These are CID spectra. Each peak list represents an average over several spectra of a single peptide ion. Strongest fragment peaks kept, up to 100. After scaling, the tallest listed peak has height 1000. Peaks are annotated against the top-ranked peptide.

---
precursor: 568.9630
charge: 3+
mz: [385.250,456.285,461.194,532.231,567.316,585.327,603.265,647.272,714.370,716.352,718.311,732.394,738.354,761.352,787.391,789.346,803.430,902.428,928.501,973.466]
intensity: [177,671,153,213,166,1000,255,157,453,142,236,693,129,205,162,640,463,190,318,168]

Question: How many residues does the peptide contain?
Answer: Its length is 15 residues.

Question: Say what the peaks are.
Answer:
385.250 → y(3)
456.285 → y(4)
585.327 → y(5)
732.394 → y(6)
803.430 → y(7)
647.272 → b(5)
718.311 → b(6)
789.346 → b(7)
902.428 → b(8)
973.466 → b(9)
567.316 → y(5)-18
761.352 → a(7)
461.194 → internal-PYEA
532.231 → internal-PYEAA
603.265 → internal-PYEAAA

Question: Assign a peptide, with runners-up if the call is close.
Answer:
  WPYEAAALAFEAIPR, 0.99

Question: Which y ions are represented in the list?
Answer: y3, y4, y5, y6 and y7.

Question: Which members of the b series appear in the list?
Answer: b5, b6, b7, b8 and b9.

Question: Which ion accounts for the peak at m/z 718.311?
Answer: The annotation at m/z 718.311 is b(6), which stands for the first 6 residues (WPYEAA), charge 1+.

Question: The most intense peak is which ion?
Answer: The identity of the m/z 585.327 peak is y(5): the last 5 residues (EAIPR), charge 1+.